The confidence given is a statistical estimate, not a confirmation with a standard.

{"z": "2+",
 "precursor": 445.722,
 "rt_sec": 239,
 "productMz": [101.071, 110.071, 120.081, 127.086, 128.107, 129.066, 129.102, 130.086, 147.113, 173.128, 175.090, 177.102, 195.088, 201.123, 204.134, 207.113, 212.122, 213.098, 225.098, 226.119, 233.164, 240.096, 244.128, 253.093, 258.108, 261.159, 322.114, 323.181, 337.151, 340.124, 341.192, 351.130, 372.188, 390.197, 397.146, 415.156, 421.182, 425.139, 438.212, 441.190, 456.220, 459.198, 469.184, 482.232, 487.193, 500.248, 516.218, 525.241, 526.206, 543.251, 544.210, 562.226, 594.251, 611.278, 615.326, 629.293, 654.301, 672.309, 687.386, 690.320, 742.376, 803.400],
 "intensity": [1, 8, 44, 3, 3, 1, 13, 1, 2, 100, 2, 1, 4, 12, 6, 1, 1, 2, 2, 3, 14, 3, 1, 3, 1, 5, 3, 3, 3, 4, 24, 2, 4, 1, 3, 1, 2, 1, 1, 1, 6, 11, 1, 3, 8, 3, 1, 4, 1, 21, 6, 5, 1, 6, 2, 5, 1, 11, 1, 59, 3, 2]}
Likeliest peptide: SLFSDHGK
Confidence in the match: 99%
Other possibilities: none
Calculated mass: 889.4294 Da | Share of listed intensity explained: 81% | Backbone bonds with an ion: 7 of 7 | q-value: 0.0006 | Stretches of unproven order: none
Matched peaks:
- 147.11: y1
- 204.13: y2
- 341.19: y3
- 456.22: y4
- 543.25: y5
- 690.32: y6
- 803.40: y7
- 201.12: b2
- 129.10: y1-H2O
- 130.09: y1-NH3
- 323.18: y3-H2O
- 438.21: y4-H2O
- 525.24: y5-H2O
- 672.31: y6-H2O
- 337.15: y6-NH3++
- 173.13: a2
- 195.09: internal-HG
- 225.10: internal-DH-CO
- 233.16: internal-LF-CO
- 253.09: internal-DH
- 261.16: internal-LF
- 322.11: internal-SDH-H2O
- 340.12: internal-SDH
- 397.15: internal-SDHG
- 487.19: internal-FSDH
- 110.07: imm H
- 120.08: imm F

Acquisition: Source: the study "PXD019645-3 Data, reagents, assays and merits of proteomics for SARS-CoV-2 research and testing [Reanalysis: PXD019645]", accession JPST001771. Sample conditions: material: cells. Digestion was done with trypsin. Acquisition instrument: Orbitrap Fusion Lumos.